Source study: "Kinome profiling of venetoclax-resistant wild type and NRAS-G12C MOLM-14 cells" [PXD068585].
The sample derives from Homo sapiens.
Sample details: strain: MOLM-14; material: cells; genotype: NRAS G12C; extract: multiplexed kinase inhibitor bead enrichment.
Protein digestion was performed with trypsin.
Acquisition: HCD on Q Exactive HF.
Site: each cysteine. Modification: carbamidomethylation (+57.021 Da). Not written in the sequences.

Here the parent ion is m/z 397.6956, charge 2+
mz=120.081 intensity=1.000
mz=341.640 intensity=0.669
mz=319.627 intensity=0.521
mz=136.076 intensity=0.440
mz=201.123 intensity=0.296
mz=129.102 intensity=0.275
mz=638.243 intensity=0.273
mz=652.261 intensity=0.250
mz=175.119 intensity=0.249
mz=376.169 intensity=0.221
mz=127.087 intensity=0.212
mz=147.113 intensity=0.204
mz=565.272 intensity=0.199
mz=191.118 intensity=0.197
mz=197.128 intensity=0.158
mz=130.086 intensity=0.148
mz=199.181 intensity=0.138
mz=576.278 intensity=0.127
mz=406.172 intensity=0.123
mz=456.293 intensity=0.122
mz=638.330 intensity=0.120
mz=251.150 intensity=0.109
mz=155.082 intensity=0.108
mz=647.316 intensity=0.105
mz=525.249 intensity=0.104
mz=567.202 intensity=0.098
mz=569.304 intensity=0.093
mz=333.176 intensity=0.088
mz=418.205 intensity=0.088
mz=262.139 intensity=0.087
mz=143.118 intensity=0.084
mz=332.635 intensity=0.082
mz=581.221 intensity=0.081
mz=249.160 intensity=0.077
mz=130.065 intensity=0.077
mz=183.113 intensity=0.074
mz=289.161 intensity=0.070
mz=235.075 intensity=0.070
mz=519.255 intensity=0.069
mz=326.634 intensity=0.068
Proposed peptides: {"FAGWADK": "very likely"}
Modifications: none
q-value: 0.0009
Observed mass: 793.377 Da
Specificity: one end was not made by the enzyme
Residues whose order the peaks leave open: none
Marked peaks: 147.113 -> y1, 262.139 -> y2, 333.176 -> y3, 519.255 -> y4, 576.278 -> y5, 647.316 -> y6, 129.102 -> y1-H2O, 130.086 -> y1-NH3, 191.118 -> a2, 120.081 -> F immonium